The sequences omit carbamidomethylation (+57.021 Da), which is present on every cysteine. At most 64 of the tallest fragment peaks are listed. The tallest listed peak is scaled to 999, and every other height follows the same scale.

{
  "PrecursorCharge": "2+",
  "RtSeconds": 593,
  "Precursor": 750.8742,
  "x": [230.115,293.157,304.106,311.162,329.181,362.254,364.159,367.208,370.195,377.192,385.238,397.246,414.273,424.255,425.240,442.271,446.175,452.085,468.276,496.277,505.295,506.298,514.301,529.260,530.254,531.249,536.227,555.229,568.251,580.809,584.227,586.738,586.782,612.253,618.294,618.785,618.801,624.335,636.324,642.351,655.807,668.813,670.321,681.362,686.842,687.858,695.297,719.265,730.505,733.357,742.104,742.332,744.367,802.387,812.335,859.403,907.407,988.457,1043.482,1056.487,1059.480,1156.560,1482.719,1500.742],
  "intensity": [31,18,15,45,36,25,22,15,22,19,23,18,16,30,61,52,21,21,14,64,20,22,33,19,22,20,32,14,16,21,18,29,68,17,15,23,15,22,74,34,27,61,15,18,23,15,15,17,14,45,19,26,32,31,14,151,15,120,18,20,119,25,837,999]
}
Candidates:
1. QTVLAEGCHGSLTK, confident, 99%
Mods: only the fixed ones
Share of listed intensity explained: 56%
Protein's organism: Saccharomyces cerevisiae
Observed mass: 1499.734 Da
Interpreted peaks:
y(5) 505.295
y(7) +CH 802.387
y(9) +EG 988.457
y(10) +A 1059.480
y(10)++ 530.254
y(11)++ +L 586.782
y(12)++ +V 636.324
y(13)++ +T 686.842
b(2) +QT 230.115
b(3) +V 329.181
b(4) +L 442.271
b(6) +AE 642.351
b(8) +GC 859.403
b(4)-H2O 424.255
b(4)-NH3 425.240
b(5)-NH3 496.277
b(6)-H2O 624.335
b(7)-H2O 681.362
b(12)-H2O++ 618.294
b(12)-NH3++ 618.785
b(13)-H2O++ 668.813
a(4) 414.273
precursor 1500.742
b(12)-H2O++ iso1 618.801

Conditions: The sample material stems from Saccharomyces cerevisiae. Conditions of this sample: strain: BY4741; material: isolated vacuoles; genotype: vps35 deletion; time: stationary phase. For digestion, trypsin was used. The peptides were measured on timsTOF Pro.